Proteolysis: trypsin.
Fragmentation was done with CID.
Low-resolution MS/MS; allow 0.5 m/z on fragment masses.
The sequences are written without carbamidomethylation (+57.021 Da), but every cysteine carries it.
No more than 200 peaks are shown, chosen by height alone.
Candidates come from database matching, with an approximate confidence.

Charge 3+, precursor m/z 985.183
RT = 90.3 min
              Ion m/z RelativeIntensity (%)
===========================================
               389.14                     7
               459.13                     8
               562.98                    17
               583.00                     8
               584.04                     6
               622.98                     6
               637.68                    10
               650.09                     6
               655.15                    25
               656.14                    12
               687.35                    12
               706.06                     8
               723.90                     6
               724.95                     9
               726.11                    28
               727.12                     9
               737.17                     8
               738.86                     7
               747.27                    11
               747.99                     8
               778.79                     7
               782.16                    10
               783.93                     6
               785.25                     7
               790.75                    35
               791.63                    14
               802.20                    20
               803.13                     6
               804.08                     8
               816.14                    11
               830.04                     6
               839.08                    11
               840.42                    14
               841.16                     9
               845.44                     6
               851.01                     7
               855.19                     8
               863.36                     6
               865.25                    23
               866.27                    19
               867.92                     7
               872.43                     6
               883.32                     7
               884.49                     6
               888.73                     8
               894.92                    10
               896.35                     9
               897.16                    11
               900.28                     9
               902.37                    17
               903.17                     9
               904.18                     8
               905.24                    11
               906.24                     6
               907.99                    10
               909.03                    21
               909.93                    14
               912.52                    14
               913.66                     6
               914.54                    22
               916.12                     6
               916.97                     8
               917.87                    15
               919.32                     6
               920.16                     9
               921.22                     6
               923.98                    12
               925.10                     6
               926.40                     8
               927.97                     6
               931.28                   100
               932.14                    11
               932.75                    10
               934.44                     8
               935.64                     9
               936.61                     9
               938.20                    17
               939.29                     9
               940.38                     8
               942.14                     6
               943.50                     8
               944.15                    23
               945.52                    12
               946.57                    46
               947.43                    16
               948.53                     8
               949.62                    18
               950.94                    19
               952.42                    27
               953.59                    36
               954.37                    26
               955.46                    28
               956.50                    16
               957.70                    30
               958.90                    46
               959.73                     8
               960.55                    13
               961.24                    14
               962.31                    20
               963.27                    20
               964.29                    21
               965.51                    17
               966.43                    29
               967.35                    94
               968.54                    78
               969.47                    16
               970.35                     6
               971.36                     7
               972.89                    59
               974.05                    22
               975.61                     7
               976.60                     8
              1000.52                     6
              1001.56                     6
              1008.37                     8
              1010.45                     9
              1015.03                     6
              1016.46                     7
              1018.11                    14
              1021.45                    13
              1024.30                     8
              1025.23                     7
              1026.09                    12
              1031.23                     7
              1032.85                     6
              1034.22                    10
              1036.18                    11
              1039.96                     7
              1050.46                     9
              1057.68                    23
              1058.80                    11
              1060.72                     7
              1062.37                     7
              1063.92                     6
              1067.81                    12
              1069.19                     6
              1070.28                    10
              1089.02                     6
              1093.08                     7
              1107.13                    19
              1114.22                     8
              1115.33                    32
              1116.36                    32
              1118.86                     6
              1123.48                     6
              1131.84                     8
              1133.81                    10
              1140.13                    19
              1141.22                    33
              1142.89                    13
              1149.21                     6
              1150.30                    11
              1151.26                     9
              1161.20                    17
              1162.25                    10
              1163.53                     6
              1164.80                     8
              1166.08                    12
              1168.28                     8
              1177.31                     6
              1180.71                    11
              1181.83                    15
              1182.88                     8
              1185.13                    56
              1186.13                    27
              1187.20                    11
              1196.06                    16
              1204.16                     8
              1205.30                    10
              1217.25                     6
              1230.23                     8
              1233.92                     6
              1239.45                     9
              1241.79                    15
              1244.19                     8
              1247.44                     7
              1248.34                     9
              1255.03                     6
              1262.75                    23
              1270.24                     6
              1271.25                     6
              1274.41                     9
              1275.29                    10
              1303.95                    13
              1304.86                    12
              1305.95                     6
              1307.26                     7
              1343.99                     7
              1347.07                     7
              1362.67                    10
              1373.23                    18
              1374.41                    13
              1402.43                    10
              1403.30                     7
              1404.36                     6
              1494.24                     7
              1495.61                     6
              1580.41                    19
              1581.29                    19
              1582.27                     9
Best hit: ALSSAYMPIGAVLVSPEISQVIYSESNK (90%)
Theoretical neutral mass: 2952.5154 Da | Explained intensity: 9% | Cleavages seen: 10 of 27 | Order not shown by the fragments: A1-A5, Y6-M7, P8-I9, G10-A11, L13-V14, S15-S19, Q20-V21, Y23-E25, S26-K28
Peaks accounted for: 946.57 (y17^2), 790.75 (y14^2), 1115.33 (y21^2), 1262.75 (y23^2), 1057.68 (b21^2), 944.15 (b19^2), 840.42 (y7), 1303.95 (b25^2), 687.35 (b14^2), 897.16 (y16^2), 1010.45 (y19^2), 1114.22 (b22^2), 934.44 (b9)